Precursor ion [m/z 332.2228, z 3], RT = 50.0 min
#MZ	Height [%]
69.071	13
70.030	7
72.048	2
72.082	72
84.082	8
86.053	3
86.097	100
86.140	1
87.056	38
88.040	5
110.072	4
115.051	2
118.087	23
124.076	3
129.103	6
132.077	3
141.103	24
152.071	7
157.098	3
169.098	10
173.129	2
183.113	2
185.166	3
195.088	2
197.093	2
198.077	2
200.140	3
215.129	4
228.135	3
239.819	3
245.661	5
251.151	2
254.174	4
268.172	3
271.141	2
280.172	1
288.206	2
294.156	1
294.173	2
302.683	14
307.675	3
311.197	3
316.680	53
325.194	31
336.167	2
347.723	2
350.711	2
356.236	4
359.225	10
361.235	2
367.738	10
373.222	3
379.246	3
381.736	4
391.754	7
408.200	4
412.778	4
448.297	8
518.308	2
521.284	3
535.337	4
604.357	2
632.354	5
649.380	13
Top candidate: KLHRKLTV - 50%; or KLHGGKKKV - 10%
More than one peptide fits the precursor and some of the fragments.
Precursor neutral mass: 993.647 Da
Ions assigned, assuming the first:
72.082 immonium V
84.082 immonium K-NH3
86.097 immonium L/I
110.072 immonium H
118.087 y1
268.172 b4^2
361.235 b3-H2O
379.246 b3
535.337 b4

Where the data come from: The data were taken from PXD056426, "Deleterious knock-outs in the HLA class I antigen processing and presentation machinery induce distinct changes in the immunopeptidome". organism=Homo sapiens. The sample: strain: HAP1; material: cultured cells; extract: HLA class I immunopeptides (W6/32 immunoprecipitation). Proteolytic digestion was not part of the sample preparation. MS/MS on Q Exactive HF, fragmentation by HCD.